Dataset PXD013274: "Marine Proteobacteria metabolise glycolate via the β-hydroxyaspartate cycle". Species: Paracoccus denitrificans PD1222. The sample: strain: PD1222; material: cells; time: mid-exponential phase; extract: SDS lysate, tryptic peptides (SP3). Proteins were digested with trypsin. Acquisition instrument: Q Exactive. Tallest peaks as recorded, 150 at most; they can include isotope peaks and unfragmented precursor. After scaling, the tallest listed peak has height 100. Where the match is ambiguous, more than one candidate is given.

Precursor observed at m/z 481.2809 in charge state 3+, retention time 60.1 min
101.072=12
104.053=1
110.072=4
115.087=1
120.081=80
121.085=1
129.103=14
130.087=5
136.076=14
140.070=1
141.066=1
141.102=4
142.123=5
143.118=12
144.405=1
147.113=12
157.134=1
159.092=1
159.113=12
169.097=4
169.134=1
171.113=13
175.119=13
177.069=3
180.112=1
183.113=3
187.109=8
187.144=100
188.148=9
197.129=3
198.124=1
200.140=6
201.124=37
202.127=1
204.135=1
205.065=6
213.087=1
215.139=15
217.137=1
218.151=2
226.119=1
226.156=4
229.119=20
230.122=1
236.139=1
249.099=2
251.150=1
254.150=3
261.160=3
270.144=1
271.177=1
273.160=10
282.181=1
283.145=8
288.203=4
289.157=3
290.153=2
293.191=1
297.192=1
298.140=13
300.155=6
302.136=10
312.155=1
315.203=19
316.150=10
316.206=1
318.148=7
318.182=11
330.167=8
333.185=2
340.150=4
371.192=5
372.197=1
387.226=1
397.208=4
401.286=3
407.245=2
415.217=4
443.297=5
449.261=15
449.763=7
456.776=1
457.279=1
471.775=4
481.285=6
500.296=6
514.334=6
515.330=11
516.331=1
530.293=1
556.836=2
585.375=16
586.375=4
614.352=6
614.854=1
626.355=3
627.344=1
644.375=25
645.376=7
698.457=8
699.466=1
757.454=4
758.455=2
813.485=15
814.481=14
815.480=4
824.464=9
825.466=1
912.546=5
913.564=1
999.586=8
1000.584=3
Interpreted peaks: 187.144 (a2), 201.124 (y2-NH3), 315.203 (y3), 585.375 (y6), 215.139 (b2), 813.485 (y8), 129.103 (y1-H2O), 298.140 (int. DLS-H2O), 147.113 (y1), 316.150 (int. DLS), 302.136 (int. SVD), 188.148 (a2 isotope), 999.586 (y10), 330.167 (b3), 698.457 (y7), 200.140 (y2-H2O), 514.334 (y5), 500.296 (y10++), 614.352 (y12++), 300.155 (int. DIA), 912.546 (y9), 130.087 (y1-NH3), 371.192 (int. DIAA), 443.297 (y4), 586.375 (y6 isotope), 415.217 (int. DLSV), 197.129 (b2-H2O), 1000.584 (y10 isotope), 218.151 (y2), 556.836 (y11++), 407.245 (y8++), 202.127 (y2-NH3 isotope), 271.177 (int. AAK), 316.206 (y3 isotope), 297.192 (y3-H2O), 614.854 (y12++ isotope), 456.776 (y9++), 372.197 (int. DIAA isotope), 457.279 (y9++ isotope), 312.155 (b3-H2O), 699.466 (y7 isotope), 293.191 (y6++)
Proposed peptide: TLDLSVDIAAKPAK
Confidence: very strong, 99%
Modified residues: none
Chemical formula: C64H112N16O21
Bonds covered: 12 of 13
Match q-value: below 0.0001
Source protein: ferredoxin--NADP(+) reductase (Pden_0658, A1AZS6)
Protein's organism: Paracoccus denitrificans